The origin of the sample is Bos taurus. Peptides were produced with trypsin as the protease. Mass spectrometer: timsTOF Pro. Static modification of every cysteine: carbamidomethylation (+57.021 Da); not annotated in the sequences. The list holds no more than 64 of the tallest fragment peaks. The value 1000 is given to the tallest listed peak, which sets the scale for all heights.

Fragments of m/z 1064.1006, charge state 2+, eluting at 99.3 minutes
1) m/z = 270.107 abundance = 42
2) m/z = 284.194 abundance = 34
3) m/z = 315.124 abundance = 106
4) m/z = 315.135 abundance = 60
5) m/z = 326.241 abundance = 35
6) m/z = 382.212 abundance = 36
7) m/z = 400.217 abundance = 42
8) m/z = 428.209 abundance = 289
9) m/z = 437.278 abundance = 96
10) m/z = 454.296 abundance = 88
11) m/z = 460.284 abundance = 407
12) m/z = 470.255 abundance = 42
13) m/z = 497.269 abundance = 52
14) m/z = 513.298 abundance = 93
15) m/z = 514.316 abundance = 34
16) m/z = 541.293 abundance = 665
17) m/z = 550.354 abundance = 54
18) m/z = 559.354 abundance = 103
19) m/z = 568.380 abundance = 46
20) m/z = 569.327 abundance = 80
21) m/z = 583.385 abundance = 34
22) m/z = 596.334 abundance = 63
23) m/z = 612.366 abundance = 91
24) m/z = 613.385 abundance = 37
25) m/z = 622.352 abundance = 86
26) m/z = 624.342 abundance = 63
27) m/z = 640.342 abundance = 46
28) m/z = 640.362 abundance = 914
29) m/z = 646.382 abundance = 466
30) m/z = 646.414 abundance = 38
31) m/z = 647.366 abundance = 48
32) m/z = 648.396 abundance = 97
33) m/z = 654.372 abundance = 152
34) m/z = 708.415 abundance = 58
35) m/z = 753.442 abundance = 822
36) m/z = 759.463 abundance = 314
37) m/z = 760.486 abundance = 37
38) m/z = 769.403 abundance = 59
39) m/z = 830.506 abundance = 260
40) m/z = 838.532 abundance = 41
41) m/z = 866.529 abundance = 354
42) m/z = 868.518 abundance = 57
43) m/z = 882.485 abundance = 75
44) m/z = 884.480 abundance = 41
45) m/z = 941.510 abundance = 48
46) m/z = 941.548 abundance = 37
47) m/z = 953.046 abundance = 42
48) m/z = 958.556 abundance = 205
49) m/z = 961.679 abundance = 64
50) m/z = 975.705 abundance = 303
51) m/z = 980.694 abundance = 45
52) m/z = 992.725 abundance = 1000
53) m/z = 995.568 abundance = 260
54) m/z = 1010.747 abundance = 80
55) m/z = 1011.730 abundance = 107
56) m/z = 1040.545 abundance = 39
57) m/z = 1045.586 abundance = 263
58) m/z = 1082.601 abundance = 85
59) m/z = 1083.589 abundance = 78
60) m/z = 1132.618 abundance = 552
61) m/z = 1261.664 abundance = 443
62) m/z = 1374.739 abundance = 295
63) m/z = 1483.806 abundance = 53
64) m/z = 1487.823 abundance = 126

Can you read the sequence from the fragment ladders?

For the precursor at m/z 1064.1006 in charge state 2+, the neutral mass is 2126.187 Da.

y series (read from the C-terminus; start 19.018, water plus a proton):
y? 460.284: +441.266 = a stretch that the mass alone does not identify
y? 559.354: +99.070 = V
y? 646.382: +87.028 = S
y? 759.463: +113.081 = L/I
y? 830.506: +71.043 = A
y? 958.556: +128.050 = Q
y? 1045.586: +87.030 = S
y? 1132.618: +87.032 = S
y? 1261.664: +129.046 = E
y? 1374.739: +113.075 = L/I
y? 1487.823: +113.084 = L/I
Step from the last y ion to MH+: 639.37 = a stretch that the mass alone does not identify

b ions: N-terminus first, starting mass one proton (1.007):
b? 315.124: +314.117 = a stretch that the mass alone does not identify
b? 428.209: +113.085 = L/I
b? 541.293: +113.084 = L/I
b? 640.362: +99.069 = V
b? 753.442: +113.080 = L/I
b? 866.529: +113.087 = L/I
b? 995.568: +129.039 = E
b? 1082.601: +87.033 = S

Together the steps give (314.117 Da)LLVLLESSQALSV(441.266 Da), with each open stretch written as its mass. Each L may be isoleucine.

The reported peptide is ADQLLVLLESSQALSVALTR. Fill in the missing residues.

- ADQ: calculated 314.123, observed 314.117
- ALTR: calculated 441.270, observed 441.266
Whole peptide: calculated 2126.195 Da, measured 2126.187.

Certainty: very strong, 99%
Labelled peaks:
284.194 int. VAL
315.124 b3
326.241 int. LLV
400.217 a4
428.209 b4
454.296 int. QLLV
460.284 y4
470.255 int. DQLL
513.298 a5
541.293 b5
559.354 y5
612.366 a6
622.352 b6-H2O
640.362 b6
646.382 y6
753.442 b7
759.463 y7
830.506 y8
838.532 a8
866.529 b8
958.556 y9
995.568 b9
1045.586 y10
1082.601 b10
1132.618 y11
1261.664 y12
1374.739 y13
1487.823 y14